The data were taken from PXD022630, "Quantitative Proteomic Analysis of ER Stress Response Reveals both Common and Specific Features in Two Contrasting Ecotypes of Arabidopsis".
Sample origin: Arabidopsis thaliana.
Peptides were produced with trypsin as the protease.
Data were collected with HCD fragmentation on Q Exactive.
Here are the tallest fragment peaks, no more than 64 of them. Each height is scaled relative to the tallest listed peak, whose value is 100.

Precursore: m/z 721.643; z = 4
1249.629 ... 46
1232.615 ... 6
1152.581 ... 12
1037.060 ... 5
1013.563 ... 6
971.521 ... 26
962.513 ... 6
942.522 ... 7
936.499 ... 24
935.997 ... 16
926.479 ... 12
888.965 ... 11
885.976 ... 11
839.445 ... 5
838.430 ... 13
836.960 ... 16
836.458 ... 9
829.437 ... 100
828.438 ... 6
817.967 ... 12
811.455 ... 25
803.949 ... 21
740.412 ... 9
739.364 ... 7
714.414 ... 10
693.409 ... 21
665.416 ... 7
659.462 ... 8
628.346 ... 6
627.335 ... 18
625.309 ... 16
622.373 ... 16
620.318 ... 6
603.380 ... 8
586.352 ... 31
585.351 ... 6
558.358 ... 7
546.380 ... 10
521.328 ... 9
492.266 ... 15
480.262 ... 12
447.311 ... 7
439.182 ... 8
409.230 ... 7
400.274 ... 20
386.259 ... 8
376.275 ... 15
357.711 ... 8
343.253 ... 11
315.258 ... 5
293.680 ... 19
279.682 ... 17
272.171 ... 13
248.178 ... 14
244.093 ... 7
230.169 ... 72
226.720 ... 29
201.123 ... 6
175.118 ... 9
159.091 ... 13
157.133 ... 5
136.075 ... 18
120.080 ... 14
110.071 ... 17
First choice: [TMT6plex]-LGWQDIATYK[TMT6plex]PPEDALFAHPR
How sure: 99%
Molecular formula: C129[13C]8H205N31[15N]2O35; Share of listed intensity explained: 71%; Cleavages seen: 18 of 20; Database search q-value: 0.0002; Neutral mass: 2882.543 Da; Stretches of unproven order: T8-Y9, P12-E13
Peak labels: y1+ 175.118, y2+ 272.171, y3+ 409.230, y4+ 480.262, y5+ 627.335, y6+ 740.412, y7+ 811.455, y8+ 926.479, y10+ 1152.581, y11+ 1249.629, y12++ 803.949, y14++ 935.997, y15++ 971.521, b1+ 343.253, b2+ 400.274, b3+ 586.352, b4+ 714.414, b5+ 829.437, b6+ 942.522, b7+ 1013.563, b10++ 817.967, b14++ 1037.060, y11-NH3+ 1232.615, y15-H2O++ 962.513, a1+ 315.258, a3+ 558.358, internal-QD 244.093, internal-PPED 439.182, internal-YK[TMT6plex] 521.328, internal-TYK[TMT6plex] 622.373, internal-ATYK[TMT6plex] 693.409, imm. H 110.071, imm. F 120.080, imm. Y 136.075, imm. W 159.091, intact tag 230.169, y5+ iso1 628.346, y14++ iso1 936.499